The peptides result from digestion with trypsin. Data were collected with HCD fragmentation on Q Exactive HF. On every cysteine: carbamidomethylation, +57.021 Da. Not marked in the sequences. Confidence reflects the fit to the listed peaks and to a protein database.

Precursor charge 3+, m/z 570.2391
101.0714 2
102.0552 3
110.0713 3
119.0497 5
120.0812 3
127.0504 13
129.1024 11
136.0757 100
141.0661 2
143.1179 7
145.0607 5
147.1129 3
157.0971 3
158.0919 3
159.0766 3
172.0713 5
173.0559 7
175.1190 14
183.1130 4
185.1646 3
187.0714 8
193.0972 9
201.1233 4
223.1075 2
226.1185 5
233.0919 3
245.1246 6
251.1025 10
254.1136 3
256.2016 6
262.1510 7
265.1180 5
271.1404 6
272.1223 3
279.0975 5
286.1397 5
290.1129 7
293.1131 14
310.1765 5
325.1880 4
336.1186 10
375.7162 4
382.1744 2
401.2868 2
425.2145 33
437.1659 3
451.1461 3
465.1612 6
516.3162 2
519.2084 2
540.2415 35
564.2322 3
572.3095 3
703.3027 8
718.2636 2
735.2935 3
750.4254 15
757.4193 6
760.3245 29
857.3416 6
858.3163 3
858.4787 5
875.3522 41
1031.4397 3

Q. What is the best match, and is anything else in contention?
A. GDYEVNGVDGYDYSR - almost certain, 99%

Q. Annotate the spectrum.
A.
m/z 175.1190: y1 +R
m/z 262.1510: y2 +S
m/z 425.2145: y3 +Y
m/z 540.2415: y4 +D
m/z 703.3027: y5 +Y
m/z 760.3245: y6 +G
m/z 875.3522: y7 +D
m/z 1031.4397: y9 +GV
m/z 173.0559: b2 +GD
m/z 336.1186: b3 +Y
m/z 465.1612: b4 +E
m/z 564.2322: b5 +V
m/z 735.2935: b7 +NG
m/z 158.0919: y1-NH3
m/z 245.1246: y2-NH3
m/z 857.3416: y7-H2O
m/z 718.2636: b7-NH3
m/z 145.0607: a2
m/z 437.1659: a4
m/z 129.1024: int(GV-CO)
m/z 157.0971: int(GV)
m/z 172.0713: int(NG)
m/z 223.1075: int(YS-CO)
m/z 233.0919: int(YS-H2O)
m/z 251.1025: int(YS)
m/z 265.1180: int(YE-CO)
m/z 271.1404: int(VNG)
m/z 272.1223: int(GVD)
m/z 279.0975: int(DY)
m/z 293.1131: int(YE)
m/z 451.1461: int(DGYD)
m/z 102.0552: imm E
m/z 136.0757: imm Y

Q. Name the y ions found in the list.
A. y1, y2, y3, y4, y5, y6, y7 and y9.

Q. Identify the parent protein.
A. Angiotensin-converting enzyme 2 (ACE2, Q9BYF1), residues 205 to 219.

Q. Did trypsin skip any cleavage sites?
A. No, none.